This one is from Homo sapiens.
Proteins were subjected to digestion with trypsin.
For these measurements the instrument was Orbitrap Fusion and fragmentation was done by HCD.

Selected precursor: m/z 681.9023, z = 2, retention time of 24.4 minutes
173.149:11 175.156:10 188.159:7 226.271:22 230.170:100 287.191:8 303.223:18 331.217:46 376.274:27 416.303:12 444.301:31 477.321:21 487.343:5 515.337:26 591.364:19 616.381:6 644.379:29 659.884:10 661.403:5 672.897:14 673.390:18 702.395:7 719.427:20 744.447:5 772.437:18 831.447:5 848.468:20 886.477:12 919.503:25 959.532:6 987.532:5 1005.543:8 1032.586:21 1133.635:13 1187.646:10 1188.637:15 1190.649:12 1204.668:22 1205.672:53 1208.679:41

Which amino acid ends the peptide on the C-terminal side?
Lysine, symbol K.

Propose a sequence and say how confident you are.
[TMT6plex]-TLAEQNTK[TMT6plex]
Probability correct: 99%
Not ruled out: n/a

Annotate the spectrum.
376.274 → y1
477.321 → y2
591.364 → y3
719.427 → y4
848.468 → y5
919.503 → y6
1032.586 → y7
331.217 → b1
444.301 → b2
515.337 → b3
644.379 → b4
772.437 → b5
886.477 → b6
987.532 → b7
702.395 → y4-NH3
303.223 → a1
416.303 → a2
487.343 → a3
616.381 → a4
744.447 → a5
959.532 → a7
672.897 → precursor-H2O++
673.390 → precursor-NH3++
230.170 → tag ion

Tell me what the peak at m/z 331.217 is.
Peak m/z 331.217 -> b1: the first residue (T), charge 1+.

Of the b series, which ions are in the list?
b1, b2, b3, b4, b5, b6 and b7.

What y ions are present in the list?
y1, y2, y3, y4, y5, y6 and y7.

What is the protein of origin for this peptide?
Zinc finger protein 638 (ZNF638, Q14966), residues 1509 to 1516.